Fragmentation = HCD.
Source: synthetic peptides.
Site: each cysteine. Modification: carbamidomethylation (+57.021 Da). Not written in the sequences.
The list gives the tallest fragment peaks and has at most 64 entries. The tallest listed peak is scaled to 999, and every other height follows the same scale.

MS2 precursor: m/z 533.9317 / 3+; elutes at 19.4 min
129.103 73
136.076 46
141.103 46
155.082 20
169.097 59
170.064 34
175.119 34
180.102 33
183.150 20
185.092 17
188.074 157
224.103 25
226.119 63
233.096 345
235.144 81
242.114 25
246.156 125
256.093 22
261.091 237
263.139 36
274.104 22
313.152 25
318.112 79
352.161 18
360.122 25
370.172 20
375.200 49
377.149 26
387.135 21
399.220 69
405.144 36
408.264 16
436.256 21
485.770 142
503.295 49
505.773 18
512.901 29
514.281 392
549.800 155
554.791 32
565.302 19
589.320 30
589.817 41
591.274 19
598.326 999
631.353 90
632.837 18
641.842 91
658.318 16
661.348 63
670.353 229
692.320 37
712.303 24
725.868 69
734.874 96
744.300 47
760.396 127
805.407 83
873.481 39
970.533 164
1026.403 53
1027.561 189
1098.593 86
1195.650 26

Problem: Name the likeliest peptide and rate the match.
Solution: MEGSPAGPIEQKEAR [99%]

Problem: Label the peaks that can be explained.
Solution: 141.103 = int(PA-CO), 155.082 = int(GP), 169.097 = int(PA), 175.119 = y1, 185.092 = int(SP), 224.103 = int(GSP-H2O), 226.119 = int(PAG), 233.096 = a2, 242.114 = int(GSP), 246.156 = y2, 256.093 = int(EGS-H2O), 261.091 = b2, 274.104 = int(EGS), 313.152 = int(GSPA), 318.112 = b3, 375.200 = y3, 377.149 = a4, 387.135 = b4-H2O, 405.144 = b4, 436.256 = int(PAGPI), 485.770 = y8++, 503.295 = y4, 505.773 = y9-NH3++, 514.281 = y9++, 549.800 = y10++, 565.302 = int(PAGPIE), 589.320 = y11-H2O++, 589.817 = y11-NH3++, 598.326 = y11++, 631.353 = y5, 632.837 = y12-H2O++, 641.842 = y12++, 661.348 = y13-H2O++, 670.353 = y13++, 725.868 = y14-H2O++, 734.874 = y14++, 760.396 = y6, 873.481 = y7, 970.533 = y8, 1027.561 = y9, 1098.593 = y10, 1195.650 = y11

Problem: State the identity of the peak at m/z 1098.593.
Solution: m/z 1098.593 is assigned as y10, that is, the last 10 residues (AGPIEQKEAR), charge 1+.

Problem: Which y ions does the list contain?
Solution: y1, y2, y3, y4, y5, y6, y7, y8, y9, y10, y11, y12, y13 and y14.

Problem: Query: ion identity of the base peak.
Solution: The peak at m/z 598.326 is y11++: the last 11 residues (PAGPIEQKEAR), charge 2+.